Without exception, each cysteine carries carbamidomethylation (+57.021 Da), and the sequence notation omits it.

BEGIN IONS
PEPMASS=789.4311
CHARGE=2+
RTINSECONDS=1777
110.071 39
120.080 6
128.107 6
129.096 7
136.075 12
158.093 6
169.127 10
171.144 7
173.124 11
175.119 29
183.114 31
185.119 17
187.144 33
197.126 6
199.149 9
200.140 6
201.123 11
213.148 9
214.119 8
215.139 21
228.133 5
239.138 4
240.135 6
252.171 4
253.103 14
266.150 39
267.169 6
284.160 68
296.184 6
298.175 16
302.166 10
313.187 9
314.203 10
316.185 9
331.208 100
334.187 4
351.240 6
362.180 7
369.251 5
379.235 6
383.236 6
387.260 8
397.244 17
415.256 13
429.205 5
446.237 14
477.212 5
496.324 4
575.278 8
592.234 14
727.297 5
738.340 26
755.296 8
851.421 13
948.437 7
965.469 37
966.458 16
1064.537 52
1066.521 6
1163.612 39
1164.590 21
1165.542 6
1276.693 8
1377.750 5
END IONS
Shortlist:
  VTTIVVNIYEDGVR 99%
Monoisotopic mass: 1576.8461 Da
Error: +1.0 ppm
Cleavages seen: 11 of 13
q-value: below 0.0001
Protein match: Phosducin (Pdc, Q9QW08)
Residues: 131-144
Protein's organism: Mus musculus
Precursor neutral mass: 1576.848 Da
Ions assigned: 175.12 y1; 331.21 y3; 446.24 y4; 575.28 y5; 738.34 y6; 851.42 y7; 965.47 y8; 1064.54 y9; 1163.61 y10; 1276.69 y11; 1377.75 y12; 201.12 b2; 415.26 b4; 158.09 y1-NH3; 429.21 y4-NH3; 948.44 y8-NH3; 183.11 b2-H2O; 284.16 b3-H2O; 397.24 b4-H2O; 387.26 a4; 187.14 int TI-CO; 197.13 int TI-H2O; 200.14 int NI-CO; 214.12 int VN; 215.14 int TI; 228.13 int NI; 298.18 int TTI-H2O; 313.19 int VVN; 316.19 int TTI; 136.08 immonium Y

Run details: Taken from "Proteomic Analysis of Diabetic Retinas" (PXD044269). The biological material was derived from Mus musculus. The enzyme used for digestion was trypsin. These spectra were measured on LTQ Orbitrap Velos.